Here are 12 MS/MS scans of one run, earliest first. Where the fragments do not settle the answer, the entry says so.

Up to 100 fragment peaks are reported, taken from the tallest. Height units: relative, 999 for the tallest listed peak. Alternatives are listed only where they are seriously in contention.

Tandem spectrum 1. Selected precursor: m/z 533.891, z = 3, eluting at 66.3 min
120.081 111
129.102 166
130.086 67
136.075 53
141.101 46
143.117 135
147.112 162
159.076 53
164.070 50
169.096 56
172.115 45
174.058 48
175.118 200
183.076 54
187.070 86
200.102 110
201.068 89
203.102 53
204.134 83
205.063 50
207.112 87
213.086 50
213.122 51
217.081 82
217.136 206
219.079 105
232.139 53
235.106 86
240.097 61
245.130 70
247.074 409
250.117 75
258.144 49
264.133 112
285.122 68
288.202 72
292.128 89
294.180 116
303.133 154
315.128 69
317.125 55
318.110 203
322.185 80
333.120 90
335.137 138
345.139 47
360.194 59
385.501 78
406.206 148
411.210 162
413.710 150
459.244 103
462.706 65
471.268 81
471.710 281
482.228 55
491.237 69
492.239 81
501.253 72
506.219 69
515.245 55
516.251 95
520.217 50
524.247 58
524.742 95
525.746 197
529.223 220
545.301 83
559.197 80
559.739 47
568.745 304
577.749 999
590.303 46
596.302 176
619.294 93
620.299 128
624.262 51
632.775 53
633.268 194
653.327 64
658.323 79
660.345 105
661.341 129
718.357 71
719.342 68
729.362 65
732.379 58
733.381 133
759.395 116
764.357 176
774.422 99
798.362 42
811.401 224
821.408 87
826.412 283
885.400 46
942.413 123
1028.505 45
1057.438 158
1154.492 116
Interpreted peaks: 175.118 -> y1 +R, 322.185 -> y2 +F, 459.244 -> y3 +H, 596.302 -> y4 +H, 798.362 -> y6 +SD, 885.400 -> y7 +S, 942.413 -> y8 +G, 471.710 -> y8^2, 1057.438 -> y9 +N[Deamidated], 529.223 -> y9^2, 1154.492 -> y10 +P, 577.749 -> y10^2, 247.074 -> b2 +MD, 318.110 -> b3 +A, 462.706 -> y8-H2O^2, 520.217 -> y9-H2O^2, 568.745 -> y10-H2O^2, 632.775 -> y11-H2O^2, 633.268 -> y11-NH3^2, 219.079 -> a2, 315.128 -> int. DAQ, 559.197 -> int. PN[Deamidated]GSSD, 120.081 -> immonium F
Suggested sequence: MDAQPN[Deamidated]GSSDHHFR
Probability correct: 0.90
Matched intensity: 37% | Precursor neutral mass: 1598.651 Da

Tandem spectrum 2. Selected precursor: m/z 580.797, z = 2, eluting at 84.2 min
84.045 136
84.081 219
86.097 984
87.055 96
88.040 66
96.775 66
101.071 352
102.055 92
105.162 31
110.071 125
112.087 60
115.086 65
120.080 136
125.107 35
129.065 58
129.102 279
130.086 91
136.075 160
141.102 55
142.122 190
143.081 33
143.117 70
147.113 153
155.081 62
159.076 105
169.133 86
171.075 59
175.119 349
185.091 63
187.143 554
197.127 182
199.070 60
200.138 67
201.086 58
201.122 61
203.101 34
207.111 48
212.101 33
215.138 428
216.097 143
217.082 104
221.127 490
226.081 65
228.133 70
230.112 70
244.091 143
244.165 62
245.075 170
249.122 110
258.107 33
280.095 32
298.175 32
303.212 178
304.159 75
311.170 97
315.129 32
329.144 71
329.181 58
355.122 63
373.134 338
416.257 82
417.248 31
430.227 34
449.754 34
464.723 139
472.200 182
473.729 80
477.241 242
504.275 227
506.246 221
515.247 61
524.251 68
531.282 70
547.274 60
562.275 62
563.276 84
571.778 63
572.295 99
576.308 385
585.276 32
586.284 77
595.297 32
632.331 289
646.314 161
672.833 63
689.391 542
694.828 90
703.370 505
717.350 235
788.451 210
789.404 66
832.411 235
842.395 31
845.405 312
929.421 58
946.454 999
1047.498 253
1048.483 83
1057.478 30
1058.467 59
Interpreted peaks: 175.119 -> y1 +R, 304.159 -> y2 +E, 417.248 -> y3 +L, 504.275 -> y4 +S, 632.331 -> y5 +Q, 703.370 -> y6 +A, 832.411 -> y7 +E, 946.454 -> y8 +N, 473.729 -> y8^2, 1047.498 -> y9 +T, 524.251 -> y9^2, 215.138 -> b2 +LT, 329.181 -> b3 +N, 929.421 -> y8-NH3, 464.723 -> y8-H2O^2, 515.247 -> y9-H2O^2, 197.127 -> b2-H2O, 311.170 -> b3-H2O, 187.143 -> a2, 315.129 -> int. NEA, 329.144 -> int. EAQ, 84.045 -> immonium E-H2O, 86.097 -> immonium L/I, 87.055 -> immonium N, 101.071 -> immonium Q, 102.055 -> immonium E, 112.087 -> immonium R-NH3
Suggested sequence: LTNEAQSLER
Probability correct: 0.99
Matched intensity: 44% | Precursor neutral mass: 1159.579 Da | Termini: one end was not made by the enzyme

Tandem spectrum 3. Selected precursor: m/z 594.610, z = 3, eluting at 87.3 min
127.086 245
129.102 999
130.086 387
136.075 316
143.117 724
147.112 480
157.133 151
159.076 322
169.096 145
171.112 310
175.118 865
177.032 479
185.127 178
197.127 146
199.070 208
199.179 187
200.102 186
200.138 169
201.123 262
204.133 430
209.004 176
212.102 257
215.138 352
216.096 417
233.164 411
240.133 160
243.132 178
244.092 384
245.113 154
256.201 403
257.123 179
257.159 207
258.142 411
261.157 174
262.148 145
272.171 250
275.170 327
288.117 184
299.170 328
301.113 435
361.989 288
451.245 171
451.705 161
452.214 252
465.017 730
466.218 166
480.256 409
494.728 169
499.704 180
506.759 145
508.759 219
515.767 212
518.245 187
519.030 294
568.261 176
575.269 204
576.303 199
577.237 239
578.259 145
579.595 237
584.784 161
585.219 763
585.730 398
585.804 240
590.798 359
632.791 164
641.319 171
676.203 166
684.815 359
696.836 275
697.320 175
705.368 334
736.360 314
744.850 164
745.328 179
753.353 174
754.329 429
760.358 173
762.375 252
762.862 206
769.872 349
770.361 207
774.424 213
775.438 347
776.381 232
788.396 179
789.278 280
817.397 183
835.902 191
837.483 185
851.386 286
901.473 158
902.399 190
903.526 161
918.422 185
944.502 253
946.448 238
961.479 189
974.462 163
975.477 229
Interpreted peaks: 147.112 -> y1 +K, 275.170 -> y2 +Q, 851.386 -> y7, 684.815 -> y12^2, 769.872 -> y14^2 +GI, 244.092 -> b2 +[Carbamidomethyl]-GE, 301.113 -> b3 +G, 466.218 -> b9^2, 494.728 -> b10^2 +G, 568.261 -> b11^2 +F, 754.329 -> b14^2 +QED, 129.102 -> y1-H2O, 130.086 -> y1-NH3, 257.159 -> y2-H2O, 258.142 -> y2-NH3, 745.328 -> b14-H2O^2, 216.096 -> a2
Suggested sequence: [Carbamidomethyl]-GEGIHVSGHGFQEDQK
Probability correct: 0.70
Other possibilities: something unlisted, 0.30
Precursor neutral mass: 1780.808 Da

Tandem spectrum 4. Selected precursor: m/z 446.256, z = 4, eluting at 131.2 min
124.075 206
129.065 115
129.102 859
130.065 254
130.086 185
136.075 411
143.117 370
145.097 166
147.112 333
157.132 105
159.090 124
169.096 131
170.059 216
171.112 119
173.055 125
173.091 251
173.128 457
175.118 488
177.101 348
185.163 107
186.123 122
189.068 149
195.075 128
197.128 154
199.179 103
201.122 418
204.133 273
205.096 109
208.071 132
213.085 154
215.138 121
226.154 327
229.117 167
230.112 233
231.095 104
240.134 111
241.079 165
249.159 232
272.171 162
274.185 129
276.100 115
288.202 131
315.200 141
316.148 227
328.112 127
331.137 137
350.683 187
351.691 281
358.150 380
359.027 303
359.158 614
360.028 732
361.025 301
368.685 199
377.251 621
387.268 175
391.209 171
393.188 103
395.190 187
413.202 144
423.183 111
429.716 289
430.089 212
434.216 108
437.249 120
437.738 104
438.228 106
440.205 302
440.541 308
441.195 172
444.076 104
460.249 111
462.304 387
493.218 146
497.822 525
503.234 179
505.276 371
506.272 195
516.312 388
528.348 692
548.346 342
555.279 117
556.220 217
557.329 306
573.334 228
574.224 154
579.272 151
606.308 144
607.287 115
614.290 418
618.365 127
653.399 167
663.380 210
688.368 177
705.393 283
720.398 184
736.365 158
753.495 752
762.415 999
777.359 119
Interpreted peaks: 147.112 -> y1 +K, 528.348 -> y4 +PVK[Carbamidomethyl], 753.495 -> y6 +PK, 377.251 -> y6^2, 462.304 -> y8^2 +GI, 497.822 -> y9^2 +A, 548.346 -> y10^2 +T, 129.102 -> y1-H2O, 130.086 -> y1-NH3, 315.200 -> y2-NH3, 653.399 -> y12-H2O^2, 241.079 -> b2-H2O, 328.112 -> b3-H2O, 441.195 -> b4-H2O, 556.220 -> b5-H2O, 231.095 -> a2, 230.112 -> int. TAG, 316.148 -> int. SID
Suggested sequence: EESIDLTAGIPKPVK[Carbamidomethyl]K
Probability correct: 0.35
Other possibilities: something unlisted, 0.65
Precursor neutral mass: 1780.995 Da

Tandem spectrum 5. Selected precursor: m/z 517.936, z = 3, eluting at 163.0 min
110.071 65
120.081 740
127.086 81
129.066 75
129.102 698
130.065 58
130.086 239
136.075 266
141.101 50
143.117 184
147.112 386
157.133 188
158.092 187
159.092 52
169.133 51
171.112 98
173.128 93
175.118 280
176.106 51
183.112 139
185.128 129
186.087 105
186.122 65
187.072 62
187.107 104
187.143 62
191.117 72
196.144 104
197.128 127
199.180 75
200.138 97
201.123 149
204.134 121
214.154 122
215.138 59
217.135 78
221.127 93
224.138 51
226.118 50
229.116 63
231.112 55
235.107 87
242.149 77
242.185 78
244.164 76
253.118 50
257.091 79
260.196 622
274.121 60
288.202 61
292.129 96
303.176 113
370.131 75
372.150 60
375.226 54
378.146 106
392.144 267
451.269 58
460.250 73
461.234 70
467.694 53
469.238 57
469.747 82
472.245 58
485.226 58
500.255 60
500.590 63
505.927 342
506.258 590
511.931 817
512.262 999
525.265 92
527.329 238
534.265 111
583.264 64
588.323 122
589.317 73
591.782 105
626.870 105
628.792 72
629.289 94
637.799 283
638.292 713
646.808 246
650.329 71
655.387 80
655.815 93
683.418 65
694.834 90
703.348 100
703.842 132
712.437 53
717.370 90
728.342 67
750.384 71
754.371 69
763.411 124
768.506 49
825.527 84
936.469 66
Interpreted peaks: 147.112 -> y1 +K, 260.196 -> y2 +L, 375.226 -> y3 +D, 469.747 -> y8^2, 534.265 -> y9^2 +E, 591.782 -> y10^2 +D, 242.149 -> b2 +QI, 646.808 -> b11^2, 703.348 -> b12^2 +L, 129.102 -> y1-H2O, 130.086 -> y1-NH3, 242.185 -> y2-H2O, 750.384 -> y6-H2O, 461.234 -> y8-NH3^2, 525.265 -> y9-H2O^2, 583.264 -> y10-NH3^2, 224.138 -> b2-H2O, 467.694 -> b8-NH3^2, 637.799 -> b11-H2O^2, 638.292 -> b11-NH3^2, 694.834 -> b12-NH3^2, 214.154 -> a2, 511.931 -> precursor-H2O^3, 512.262 -> precursor-NH3^3
Suggested sequence: QIKDEGIELIDLK and a calcium ion in place of two protons (+37.947 Da), position not fixed by the fragments
Probability correct: 0.90
Precursor neutral mass: 1550.786 Da

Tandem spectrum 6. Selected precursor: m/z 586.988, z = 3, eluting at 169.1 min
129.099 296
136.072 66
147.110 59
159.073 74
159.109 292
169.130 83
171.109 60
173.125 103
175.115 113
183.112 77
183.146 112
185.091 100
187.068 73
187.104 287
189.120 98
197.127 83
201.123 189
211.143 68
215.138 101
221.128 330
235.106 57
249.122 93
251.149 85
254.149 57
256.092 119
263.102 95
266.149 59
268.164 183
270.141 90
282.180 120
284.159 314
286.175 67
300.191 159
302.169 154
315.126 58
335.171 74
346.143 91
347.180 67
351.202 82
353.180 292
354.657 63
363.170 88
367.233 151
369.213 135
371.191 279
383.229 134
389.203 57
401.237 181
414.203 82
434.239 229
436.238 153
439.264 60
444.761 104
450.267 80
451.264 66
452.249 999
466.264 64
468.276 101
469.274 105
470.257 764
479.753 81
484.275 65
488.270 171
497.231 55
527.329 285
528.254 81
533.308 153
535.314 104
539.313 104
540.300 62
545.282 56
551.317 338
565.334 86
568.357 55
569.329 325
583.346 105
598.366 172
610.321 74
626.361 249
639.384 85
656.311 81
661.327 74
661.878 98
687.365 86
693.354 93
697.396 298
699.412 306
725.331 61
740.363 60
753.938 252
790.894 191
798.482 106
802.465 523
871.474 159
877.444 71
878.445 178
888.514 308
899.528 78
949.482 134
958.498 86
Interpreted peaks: 147.110 -> y1 +K, 187.104 -> y3^2 +PE, 251.149 -> y4^2 +K, 661.327 -> y5 +C[Carbamidomethyl], 871.474 -> y7 +PI, 436.238 -> y7^2, 958.498 -> y8 +S, 479.753 -> y8^2, 540.300 -> b5, 687.365 -> b6 +F, 484.275 -> y4-NH3, 171.109 -> a2
Suggested sequence: TPELVFISPIC[Carbamidomethyl]KPEK with an M+1 precursor
Probability correct: 0.55
Other possibilities: something unlisted, 0.45
Precursor neutral mass: 1757.942 Da (M+1 peak)

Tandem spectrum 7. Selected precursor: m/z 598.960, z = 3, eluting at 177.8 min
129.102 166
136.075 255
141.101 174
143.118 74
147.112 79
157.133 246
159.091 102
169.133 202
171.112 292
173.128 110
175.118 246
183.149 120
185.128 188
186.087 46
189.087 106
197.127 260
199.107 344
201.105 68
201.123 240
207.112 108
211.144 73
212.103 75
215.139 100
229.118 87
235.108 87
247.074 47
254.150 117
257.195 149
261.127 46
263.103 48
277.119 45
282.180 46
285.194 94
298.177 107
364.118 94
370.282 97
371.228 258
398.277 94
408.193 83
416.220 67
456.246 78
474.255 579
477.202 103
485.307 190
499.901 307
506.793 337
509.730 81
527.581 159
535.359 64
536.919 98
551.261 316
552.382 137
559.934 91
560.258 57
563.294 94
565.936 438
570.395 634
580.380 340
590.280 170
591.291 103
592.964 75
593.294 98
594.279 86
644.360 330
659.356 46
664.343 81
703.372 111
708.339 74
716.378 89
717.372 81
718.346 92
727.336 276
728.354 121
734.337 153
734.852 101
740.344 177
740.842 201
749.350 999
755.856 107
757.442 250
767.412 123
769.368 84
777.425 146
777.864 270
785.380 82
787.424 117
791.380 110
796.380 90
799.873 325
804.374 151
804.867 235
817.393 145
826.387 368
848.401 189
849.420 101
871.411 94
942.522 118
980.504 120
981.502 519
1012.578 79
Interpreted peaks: 175.118 -> y1 +R, 416.220 -> y4 +GPS, 563.294 -> y5 +F, 664.343 -> y6 +T, 777.425 -> y7 +L, 594.279 -> y11^2, 749.350 -> y14^2 +PNV, 499.901 -> y14^3, 799.873 -> y15^2 +T, 848.401 -> y16^2 +P, 565.936 -> y16^3, 197.127 -> b2 +VP, 298.177 -> b3 +T, 740.344 -> y14-H2O^2, 740.842 -> y14-NH3^2, 169.133 -> a2, 592.964 -> precursor-H2O^3, 593.294 -> precursor-NH3^3
Suggested sequence: VPTPNVSAVDLTFGPSR + a calcium ion in place of two protons (+37.947 Da) (site open)
Probability correct: 0.90
Precursor neutral mass: 1793.858 Da

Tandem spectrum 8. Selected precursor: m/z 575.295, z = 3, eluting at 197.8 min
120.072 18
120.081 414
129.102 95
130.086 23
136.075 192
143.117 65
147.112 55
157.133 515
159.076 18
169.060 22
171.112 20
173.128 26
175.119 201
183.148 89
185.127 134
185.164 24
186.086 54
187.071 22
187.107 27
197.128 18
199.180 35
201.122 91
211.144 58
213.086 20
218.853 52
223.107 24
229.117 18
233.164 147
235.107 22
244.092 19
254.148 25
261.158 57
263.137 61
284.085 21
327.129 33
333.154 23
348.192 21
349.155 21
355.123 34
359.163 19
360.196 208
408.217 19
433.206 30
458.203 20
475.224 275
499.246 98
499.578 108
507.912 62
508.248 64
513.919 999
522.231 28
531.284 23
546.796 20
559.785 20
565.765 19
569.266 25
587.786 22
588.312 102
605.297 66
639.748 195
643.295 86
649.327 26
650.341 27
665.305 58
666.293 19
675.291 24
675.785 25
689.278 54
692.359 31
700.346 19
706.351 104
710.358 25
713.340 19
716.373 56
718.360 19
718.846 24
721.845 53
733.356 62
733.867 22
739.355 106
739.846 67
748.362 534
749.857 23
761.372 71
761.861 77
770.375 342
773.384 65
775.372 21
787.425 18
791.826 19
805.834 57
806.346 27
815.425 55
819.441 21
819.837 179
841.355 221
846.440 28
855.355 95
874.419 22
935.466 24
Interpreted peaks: nothing assigned
Suggested sequence: unassigned
Precursor neutral mass: 1722.863 Da

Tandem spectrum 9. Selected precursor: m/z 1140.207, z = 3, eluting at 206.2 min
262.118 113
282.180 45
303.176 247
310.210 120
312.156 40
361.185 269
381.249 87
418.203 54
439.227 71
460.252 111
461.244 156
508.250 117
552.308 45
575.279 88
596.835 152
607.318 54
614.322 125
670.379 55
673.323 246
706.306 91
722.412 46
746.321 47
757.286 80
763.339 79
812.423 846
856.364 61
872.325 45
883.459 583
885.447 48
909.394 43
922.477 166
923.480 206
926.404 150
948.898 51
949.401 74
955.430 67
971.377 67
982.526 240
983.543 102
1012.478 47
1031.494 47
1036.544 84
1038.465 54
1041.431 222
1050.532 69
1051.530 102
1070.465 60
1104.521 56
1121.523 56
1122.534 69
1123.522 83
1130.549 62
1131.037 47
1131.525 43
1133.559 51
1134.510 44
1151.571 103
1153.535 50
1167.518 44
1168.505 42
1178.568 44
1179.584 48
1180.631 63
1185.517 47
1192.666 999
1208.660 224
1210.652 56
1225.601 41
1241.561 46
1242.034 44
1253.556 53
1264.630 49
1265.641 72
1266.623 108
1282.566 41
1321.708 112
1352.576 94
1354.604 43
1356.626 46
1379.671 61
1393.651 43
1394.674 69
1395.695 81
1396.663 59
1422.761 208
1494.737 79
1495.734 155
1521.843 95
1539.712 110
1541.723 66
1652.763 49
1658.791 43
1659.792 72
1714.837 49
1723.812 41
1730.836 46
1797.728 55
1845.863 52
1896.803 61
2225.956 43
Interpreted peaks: 303.176 -> y2 +QR, 418.203 -> y3 +D, 614.322 -> y5 +PV, 812.423 -> y7 +PT, 883.459 -> y8 +A, 982.526 -> y9 +V, 1192.666 -> y11 +PI, 596.835 -> y11^2, 1321.708 -> y12 +E, 1422.761 -> y13 +T, 262.118 -> b2 +NF, 361.185 -> b3 +V, 460.252 -> b4 +V, 575.279 -> b5 +D, 763.339 -> b7 +MG, 926.404 -> b8 +Y, 1041.431 -> b9 +D, 1352.576 -> b12 +PDV, 1797.728 -> b16, 1896.803 -> b17 +V, 2225.956 -> b20 +VTE, 746.321 -> b7-NH3, 310.210 -> int. PIV, 312.156 -> int. PDV, 381.249 -> int. PIVA
Suggested sequence: NFVVDMGYDPDVDDSQVVTEPIVAPTPVDQR with an M+1 precursor
Probability correct: 0.99
Matched intensity: 49% | Precursor neutral mass: 3417.599 Da (M+1 peak)

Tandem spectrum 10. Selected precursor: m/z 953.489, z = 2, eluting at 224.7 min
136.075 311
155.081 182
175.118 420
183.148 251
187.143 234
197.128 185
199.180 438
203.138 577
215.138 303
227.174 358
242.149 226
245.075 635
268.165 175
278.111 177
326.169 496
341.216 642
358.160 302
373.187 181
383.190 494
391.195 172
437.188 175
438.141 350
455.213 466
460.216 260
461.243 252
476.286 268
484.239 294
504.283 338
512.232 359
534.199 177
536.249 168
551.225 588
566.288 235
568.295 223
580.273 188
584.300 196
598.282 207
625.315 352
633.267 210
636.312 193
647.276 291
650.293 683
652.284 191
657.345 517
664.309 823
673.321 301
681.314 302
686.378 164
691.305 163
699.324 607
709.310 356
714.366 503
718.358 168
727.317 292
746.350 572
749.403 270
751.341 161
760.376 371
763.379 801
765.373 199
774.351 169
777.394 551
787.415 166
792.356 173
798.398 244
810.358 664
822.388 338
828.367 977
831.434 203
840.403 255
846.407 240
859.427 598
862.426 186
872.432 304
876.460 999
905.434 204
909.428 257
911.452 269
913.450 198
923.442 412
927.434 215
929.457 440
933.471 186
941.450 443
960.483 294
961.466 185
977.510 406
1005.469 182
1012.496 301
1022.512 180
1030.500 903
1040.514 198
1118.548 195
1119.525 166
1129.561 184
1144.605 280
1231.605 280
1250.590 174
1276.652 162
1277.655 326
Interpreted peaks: 203.138 -> y2 +LA, 657.345 -> y6, 714.366 -> y7 +G, 872.432 -> y9 +GT, 929.457 -> y10 +G, 1030.500 -> y11 +T, 1129.561 -> y12 +V, 227.174 -> b2 +LI, 341.216 -> b3 +N, 504.283 -> b4 +Y, 664.309 -> b5 +C[Carbamidomethyl], 777.394 -> b6 +L, 876.460 -> b7 +V, 977.510 -> b8 +T, 911.452 -> y10-H2O, 1012.496 -> y11-H2O, 647.276 -> b5-NH3, 760.376 -> b6-NH3, 859.427 -> b7-NH3, 960.483 -> b8-NH3, 1231.605 -> b12-H2O, 199.180 -> a2, 476.286 -> a4, 636.312 -> a5, 749.403 -> a6, 268.165 -> int. GPL, 326.169 -> int. PLD, 358.160 -> int. LDE, 373.187 -> int. C[Carbamidomethyl]LV, 383.190 -> int. GPLD, 391.195 -> int. INY, 438.141 -> int. NYC[Carbamidomethyl], 455.213 -> int. PLDE, 536.249 -> int. YC[Carbamidomethyl]LV, 551.225 -> int. INYC[Carbamidomethyl], 568.295 -> int. PLDEL, 136.075 -> immonium Y
Suggested sequence: LINYC[Carbamidomethyl]LVTGGTGPLDELA
Probability correct: 0.99
Matched intensity: 45% | Precursor neutral mass: 1904.963 Da | Termini: one end was not made by the enzyme

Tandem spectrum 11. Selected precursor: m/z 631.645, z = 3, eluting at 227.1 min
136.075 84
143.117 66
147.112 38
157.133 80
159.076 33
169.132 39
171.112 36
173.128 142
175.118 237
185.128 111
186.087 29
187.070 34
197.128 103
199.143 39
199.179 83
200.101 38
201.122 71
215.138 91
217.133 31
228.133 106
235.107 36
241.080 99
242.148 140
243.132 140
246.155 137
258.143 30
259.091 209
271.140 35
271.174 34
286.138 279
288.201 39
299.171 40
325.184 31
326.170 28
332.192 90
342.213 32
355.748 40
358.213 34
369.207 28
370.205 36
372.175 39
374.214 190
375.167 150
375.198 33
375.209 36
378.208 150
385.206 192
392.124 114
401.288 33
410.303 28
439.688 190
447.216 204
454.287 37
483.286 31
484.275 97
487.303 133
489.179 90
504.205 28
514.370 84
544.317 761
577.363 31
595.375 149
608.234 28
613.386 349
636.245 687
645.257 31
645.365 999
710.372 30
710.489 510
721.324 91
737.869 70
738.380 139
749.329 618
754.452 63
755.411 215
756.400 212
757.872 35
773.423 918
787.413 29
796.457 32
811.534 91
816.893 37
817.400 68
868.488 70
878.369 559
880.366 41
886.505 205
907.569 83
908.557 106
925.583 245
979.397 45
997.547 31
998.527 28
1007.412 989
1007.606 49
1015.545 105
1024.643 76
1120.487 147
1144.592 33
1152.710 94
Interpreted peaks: 175.118 -> y1 +R, 246.155 -> y2 +A, 374.214 -> y3 +Q, 544.317 -> y5 +GI, 645.365 -> y6 +T, 773.423 -> y7 +Q, 886.505 -> y8 +L, 1015.545 -> y9 +E, 1144.592 -> y10 +E, 392.124 -> b3 +M[Oxidation]FD[Dehydrated], 489.179 -> b4 +P, 636.245 -> b5 +F, 749.329 -> b6 +L, 878.369 -> b7 +E, 1007.412 -> b8 +E, 1120.487 -> b9 +L, 755.411 -> y7-H2O, 756.400 -> y7-NH3, 378.208 -> y7-H2O^2, 868.488 -> y8-H2O, 998.527 -> y9-NH3, 143.117 -> int. GI-CO, 159.076 -> int. TG, 171.112 -> int. GI, 200.101 -> int. QA, 215.138 -> int. LE-CO, 241.080 -> int. EE-H2O, 242.148 -> int. LQ, 243.132 -> int. LE, 259.091 -> int. EE, 299.171 -> int. GIQ, 358.213 -> int. PFL, 370.205 -> int. GIQA, 372.175 -> int. LEE
Suggested sequence: M[Oxidation]FD[Dehydrated]PFLEELQTGIQAR
Probability correct: 0.85
Other possibilities: something unlisted, 0.15
Matched intensity: 61% | Precursor neutral mass: 1891.913 Da

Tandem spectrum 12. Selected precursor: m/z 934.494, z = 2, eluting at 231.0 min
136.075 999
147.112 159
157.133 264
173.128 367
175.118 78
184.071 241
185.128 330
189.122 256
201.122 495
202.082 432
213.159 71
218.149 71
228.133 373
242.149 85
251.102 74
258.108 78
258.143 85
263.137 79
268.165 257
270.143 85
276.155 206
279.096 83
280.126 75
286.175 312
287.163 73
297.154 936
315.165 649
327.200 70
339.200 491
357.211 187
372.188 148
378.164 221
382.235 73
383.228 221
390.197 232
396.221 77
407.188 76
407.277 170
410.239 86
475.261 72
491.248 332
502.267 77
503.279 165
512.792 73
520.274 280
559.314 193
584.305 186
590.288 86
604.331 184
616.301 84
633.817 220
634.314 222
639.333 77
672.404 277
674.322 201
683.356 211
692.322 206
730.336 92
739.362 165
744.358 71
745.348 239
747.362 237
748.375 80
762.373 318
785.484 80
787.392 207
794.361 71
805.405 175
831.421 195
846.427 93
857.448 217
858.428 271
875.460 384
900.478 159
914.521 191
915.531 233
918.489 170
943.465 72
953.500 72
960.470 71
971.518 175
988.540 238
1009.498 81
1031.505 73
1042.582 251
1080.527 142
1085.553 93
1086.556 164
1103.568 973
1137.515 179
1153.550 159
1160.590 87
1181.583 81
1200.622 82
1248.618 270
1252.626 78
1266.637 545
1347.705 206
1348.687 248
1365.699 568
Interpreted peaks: 189.122 -> y2 +LG, 276.155 -> y3 +S, 390.197 -> y4 +N, 503.279 -> y5 +I, 185.128 -> b2 +AL, 286.175 -> b3 +T, 357.211 -> b4 +A, 520.274 -> b5 +Y, 634.314 -> b6 +N, 762.373 -> b7 +Q, 875.460 -> b8 +L, 988.540 -> b9 +L, 1103.568 -> b10 +D, 1266.637 -> b11 +Y, 1365.699 -> b12 +V, 258.143 -> y3-H2O, 372.188 -> y4-H2O, 268.165 -> b3-H2O, 339.200 -> b4-H2O, 502.267 -> b5-H2O, 616.301 -> b6-H2O, 744.358 -> b7-H2O, 745.348 -> b7-NH3, 857.448 -> b8-H2O, 858.428 -> b8-NH3, 971.518 -> b9-NH3, 1085.553 -> b10-H2O, 1248.618 -> b11-H2O, 157.133 -> a2, 173.128 -> int. SL-CO, 184.071 -> int. NS-H2O, 201.122 -> int. SL, 202.082 -> int. NS, 213.159 -> int. VI, 228.133 -> int. IN, 242.149 -> int. QL, 251.102 -> int. DY-CO, 263.137 -> int. YV, 279.096 -> int. DY, 297.154 -> int. INS-H2O, 315.165 -> int. INS, 327.200 -> int. VIN, 378.164 -> int. DYV, 491.248 -> int. LDYV, 136.075 -> immonium Y
Suggested sequence: ALTAYNQLLDYVINSLG
Probability correct: 0.99
Matched intensity: 64% | Precursor neutral mass: 1866.973 Da | Termini: one end was not made by the enzyme

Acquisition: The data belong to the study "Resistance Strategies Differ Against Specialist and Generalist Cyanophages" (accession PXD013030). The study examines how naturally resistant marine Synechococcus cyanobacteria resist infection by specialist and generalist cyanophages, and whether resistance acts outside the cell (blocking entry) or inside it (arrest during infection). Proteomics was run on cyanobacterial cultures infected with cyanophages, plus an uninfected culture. Sample conditions: organism: Synechococcus; treatment: cyanophage infection. Proteolytic enzyme: trypsin. Setup: Q Exactive, HCD.